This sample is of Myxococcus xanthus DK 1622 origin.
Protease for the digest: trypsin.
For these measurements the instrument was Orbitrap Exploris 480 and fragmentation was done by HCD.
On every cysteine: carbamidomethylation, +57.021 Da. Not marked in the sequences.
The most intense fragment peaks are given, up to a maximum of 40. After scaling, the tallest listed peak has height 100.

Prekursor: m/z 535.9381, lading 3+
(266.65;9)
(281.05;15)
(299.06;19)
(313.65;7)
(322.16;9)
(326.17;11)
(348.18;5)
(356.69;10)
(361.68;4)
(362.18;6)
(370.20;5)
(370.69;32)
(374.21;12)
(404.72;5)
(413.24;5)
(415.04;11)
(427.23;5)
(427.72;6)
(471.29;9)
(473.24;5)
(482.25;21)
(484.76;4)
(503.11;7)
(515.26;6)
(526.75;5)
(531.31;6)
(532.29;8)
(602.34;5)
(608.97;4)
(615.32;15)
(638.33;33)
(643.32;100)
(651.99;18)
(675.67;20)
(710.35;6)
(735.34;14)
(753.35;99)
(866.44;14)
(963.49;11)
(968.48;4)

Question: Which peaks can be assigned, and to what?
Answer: 313.65 b6-NH3(2+), 322.16 b6(2+), 326.17 internal PLD, 361.68 b7-H2O(2+), 362.18 b7-NH3(2+), 370.69 b7(2+), 374.21 y3, 427.23 b8(2+), 473.24 y8-H2O(2+), 482.25 y8(2+), 515.26 b5, 615.32 a6, 638.33 y5, 643.32 b6, 710.35 y12(2+), 735.34 y6-H2O, 753.35 y6, 866.44 y7, 963.49 y8, 968.48 b9

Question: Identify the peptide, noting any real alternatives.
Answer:
* SVRDGQPLDTYQAR 0.99

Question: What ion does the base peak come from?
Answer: The ion b6 accounts for m/z 643.32: the first 6 residues (SVRDGQ), charge 1+.

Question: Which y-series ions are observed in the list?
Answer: y3, y5, y6, y7, y8 and y12.